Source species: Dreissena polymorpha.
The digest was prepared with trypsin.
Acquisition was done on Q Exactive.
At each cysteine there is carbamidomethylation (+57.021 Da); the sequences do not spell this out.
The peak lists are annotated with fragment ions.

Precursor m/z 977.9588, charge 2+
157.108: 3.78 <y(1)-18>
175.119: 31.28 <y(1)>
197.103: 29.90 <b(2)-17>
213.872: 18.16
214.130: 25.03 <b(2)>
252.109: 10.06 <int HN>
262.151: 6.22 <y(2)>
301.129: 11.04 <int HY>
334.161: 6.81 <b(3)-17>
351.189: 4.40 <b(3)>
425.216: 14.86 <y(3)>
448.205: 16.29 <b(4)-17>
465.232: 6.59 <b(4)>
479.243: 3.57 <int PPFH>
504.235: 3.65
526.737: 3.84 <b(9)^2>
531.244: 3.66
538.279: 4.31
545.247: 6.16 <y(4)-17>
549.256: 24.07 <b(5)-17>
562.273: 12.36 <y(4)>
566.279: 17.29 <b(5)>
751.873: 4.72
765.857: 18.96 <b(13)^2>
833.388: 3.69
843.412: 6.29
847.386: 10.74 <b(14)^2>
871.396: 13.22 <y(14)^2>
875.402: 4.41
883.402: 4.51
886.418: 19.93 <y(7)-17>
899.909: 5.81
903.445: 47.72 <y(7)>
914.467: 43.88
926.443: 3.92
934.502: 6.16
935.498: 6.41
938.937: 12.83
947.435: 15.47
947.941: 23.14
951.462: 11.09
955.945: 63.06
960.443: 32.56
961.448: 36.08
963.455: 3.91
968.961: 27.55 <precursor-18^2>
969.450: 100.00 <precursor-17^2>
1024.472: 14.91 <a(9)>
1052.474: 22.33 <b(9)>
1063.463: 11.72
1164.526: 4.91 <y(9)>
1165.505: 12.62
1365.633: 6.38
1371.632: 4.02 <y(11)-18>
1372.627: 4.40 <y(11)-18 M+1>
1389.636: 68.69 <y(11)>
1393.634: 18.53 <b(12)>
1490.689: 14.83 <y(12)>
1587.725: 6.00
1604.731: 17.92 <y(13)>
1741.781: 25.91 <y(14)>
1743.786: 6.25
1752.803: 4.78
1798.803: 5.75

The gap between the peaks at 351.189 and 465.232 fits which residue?
Here the gap is 114.043, a match for asparagine (N) with its residue mass of 114.043.

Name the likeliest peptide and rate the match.
1. GRHNTPQTCPPFHYSR	0.99

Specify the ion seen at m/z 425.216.
The peak at m/z 425.216 is assigned to y(3), which represents the last 3 residues (YSR), charge 1+.

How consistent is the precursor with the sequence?
Calculated m/z: 977.9581; error: +0.7 ppm.